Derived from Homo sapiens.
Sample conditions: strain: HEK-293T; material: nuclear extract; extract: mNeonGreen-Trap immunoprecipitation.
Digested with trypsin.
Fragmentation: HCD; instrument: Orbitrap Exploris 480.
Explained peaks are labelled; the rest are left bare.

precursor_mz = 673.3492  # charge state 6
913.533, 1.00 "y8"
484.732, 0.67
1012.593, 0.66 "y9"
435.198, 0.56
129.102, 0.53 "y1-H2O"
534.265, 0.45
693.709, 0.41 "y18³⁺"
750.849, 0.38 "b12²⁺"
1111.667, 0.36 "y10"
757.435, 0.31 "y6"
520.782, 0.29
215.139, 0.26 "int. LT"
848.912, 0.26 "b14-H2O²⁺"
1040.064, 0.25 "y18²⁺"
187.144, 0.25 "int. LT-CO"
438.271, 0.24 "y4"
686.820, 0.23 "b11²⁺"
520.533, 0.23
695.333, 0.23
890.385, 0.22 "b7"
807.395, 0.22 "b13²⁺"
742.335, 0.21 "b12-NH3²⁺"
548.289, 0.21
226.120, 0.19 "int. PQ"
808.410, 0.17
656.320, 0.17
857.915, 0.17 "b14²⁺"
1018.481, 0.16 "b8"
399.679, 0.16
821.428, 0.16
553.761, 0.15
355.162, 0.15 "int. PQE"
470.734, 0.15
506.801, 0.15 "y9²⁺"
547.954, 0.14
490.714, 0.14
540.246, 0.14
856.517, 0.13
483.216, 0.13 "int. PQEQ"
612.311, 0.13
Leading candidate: KMQQENMKPQEQLTLEPYERDHAVVVGVYRPPPK (confidence 90%)
Modified residues: none
Elemental formula: C178H284N50O53S2
Calculated mass: 4034.0506 Da
Precursor error: +0.2 ppm
Bond coverage: 12 of 33
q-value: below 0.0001
Protein match: rRNA 2'-O-methyltransferase fibrillarin (FBL, P22087)
Location: 285-318
Precursor neutral mass: 4034.052 Da
Order not shown by the fragments: K1-M7, P9-E11, L15-E16, P17-V24, G27-V28, Y29-R30, P31-K34